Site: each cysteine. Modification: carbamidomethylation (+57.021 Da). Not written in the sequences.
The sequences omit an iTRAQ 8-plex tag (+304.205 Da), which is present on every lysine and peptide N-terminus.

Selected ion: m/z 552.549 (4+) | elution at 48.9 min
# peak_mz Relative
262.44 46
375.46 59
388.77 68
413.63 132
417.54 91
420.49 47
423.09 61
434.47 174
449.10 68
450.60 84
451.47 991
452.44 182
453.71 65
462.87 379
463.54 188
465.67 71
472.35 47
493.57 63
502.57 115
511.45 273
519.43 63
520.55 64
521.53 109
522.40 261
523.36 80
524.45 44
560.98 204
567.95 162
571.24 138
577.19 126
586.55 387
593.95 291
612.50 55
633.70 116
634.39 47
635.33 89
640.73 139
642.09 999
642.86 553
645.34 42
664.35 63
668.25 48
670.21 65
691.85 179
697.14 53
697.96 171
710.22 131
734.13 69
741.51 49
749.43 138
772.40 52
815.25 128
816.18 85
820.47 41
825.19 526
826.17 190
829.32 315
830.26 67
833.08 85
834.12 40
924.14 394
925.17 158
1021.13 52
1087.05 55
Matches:
  ELYDVYVDNQNVK, 99%
Modifications: only the fixed ones
Formula: C85[13C]14H155N23[15N]2O31
Calculated mass: 2206.1731 Da
Share of listed intensity explained: 53%
Bond coverage: 8 of 12
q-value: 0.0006
Protein: DENN domain-containing protein 11 (Dennd11, Q0PGW2)
Location: 329-341
Precursor neutral mass: 2206.167 Da
Stretches of unproven order: E1-Y3, D8-Q10
Annotated peaks: 451.47 y1; 452.44 y1 isotope; 462.87 b5^2; 511.45 y6^2; 560.98 y7^2; 593.95 b7^2; 642.09 y8^2; 664.35 y3; 691.85 y9^2; 710.22 b3; 749.43 y10^2; 772.40 b10^2; 825.19 b4; 826.17 b4 isotope; 829.32 b11^2; 924.14 b5; 925.17 b5 isotope

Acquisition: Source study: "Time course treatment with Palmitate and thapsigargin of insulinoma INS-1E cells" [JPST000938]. The biological material was derived from Rattus rattus. Recorded for this sample: material: INS-1E insulinoma cells; strain: INS-1E. The peptides come from proteins digested with trypsin. Instrument = LTQ Orbitrap Velos; fragmentation = CID. Fragment tolerance: 0.5 m/z.